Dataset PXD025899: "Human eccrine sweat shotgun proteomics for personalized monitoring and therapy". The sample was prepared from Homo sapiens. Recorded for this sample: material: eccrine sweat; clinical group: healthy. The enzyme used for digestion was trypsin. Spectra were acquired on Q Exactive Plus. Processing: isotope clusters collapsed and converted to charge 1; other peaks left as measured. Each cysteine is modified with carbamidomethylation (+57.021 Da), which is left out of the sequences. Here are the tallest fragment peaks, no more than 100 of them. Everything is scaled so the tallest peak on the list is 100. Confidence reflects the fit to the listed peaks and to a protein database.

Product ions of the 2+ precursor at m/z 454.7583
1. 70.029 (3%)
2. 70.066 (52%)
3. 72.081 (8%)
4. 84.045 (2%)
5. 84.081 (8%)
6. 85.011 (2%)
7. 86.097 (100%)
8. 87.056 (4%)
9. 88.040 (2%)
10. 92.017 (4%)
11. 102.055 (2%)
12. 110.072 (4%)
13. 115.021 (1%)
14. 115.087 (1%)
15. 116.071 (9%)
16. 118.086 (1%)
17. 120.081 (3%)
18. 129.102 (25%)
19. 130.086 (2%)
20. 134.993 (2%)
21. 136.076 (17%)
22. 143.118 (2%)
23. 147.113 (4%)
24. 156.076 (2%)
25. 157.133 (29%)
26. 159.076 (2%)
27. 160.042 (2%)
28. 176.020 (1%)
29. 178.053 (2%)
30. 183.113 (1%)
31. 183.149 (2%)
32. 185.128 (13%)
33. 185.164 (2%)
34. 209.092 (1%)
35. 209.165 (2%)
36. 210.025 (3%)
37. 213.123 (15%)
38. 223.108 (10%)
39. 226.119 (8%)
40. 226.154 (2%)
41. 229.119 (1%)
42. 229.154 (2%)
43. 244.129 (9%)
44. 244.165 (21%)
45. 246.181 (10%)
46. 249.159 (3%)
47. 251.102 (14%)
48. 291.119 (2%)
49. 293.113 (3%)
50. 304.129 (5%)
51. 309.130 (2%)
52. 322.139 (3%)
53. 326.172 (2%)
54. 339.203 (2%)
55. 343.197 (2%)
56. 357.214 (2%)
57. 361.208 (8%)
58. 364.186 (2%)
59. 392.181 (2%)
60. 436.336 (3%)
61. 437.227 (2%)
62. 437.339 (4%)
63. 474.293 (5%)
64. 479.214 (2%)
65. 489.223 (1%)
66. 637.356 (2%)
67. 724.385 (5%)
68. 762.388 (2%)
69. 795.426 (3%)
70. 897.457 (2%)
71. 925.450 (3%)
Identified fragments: immonium V at 72.081, immonium K-NH3 at 84.081, immonium L/I at 86.097, immonium D at 88.040, y1 at 118.086, immonium Y at 136.076, a2 at 157.133, internal AS at 159.076, b2 at 185.128, internal SY-CO at 223.108, internal LD at 229.119, y2-NH3 at 229.154, internal DK at 244.129, a3 at 244.165, y2 at 246.181, internal SY at 251.102, internal ASY-H2O at 304.129, internal ASY at 322.139, y3-H2O at 343.197, internal LDK at 357.214, y3 at 361.208, internal SYL at 364.186, internal YLD at 392.181, y4 at 474.293, internal SYLD at 479.214, y5 at 637.356, y6 at 724.385, y7 at 795.426
Candidate peptides:
  LASYLDKV - confident
Modified residues: none | Formula: C42H69N9O13 | Precursor mass error: +0.6 ppm | Cleavages seen: 7 of 7 | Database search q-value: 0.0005 | Residues the ladder does not order: none